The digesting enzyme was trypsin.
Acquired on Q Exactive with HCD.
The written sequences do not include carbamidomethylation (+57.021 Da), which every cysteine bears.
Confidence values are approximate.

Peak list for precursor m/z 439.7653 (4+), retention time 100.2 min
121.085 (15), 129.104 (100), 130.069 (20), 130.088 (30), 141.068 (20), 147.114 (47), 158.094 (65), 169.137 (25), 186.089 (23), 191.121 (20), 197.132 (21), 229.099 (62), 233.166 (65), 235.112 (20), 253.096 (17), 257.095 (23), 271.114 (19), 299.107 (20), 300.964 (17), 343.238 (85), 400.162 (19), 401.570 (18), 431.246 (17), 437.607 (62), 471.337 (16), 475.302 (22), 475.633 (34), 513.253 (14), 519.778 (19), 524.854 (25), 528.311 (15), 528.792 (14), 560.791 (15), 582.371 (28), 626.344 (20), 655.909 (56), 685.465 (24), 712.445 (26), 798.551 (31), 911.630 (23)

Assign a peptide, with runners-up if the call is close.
{"NAFLFDHLLTLKPVK": 0.99}

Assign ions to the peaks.
y1: 147.114
y3: 343.238
y4: 471.337
y6: 685.465
y7: 798.551
y8: 911.630
y9^2+: 524.854
y10^2+: 582.371
y11^2+: 655.909
y11^3+: 437.607
y12^2+: 712.445
y12^3+: 475.302
b2: 186.089
y1-18: 129.104
y1-17: 130.088
a2: 158.094
internal PV-28: 169.137
internal PV: 197.132
internal DH: 253.096
internal LFDH: 513.253
y12^3+ isotope: 475.633

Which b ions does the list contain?
b2.

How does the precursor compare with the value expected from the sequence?
From the calculated m/z, 439.7594, an error of +13.5 ppm follows.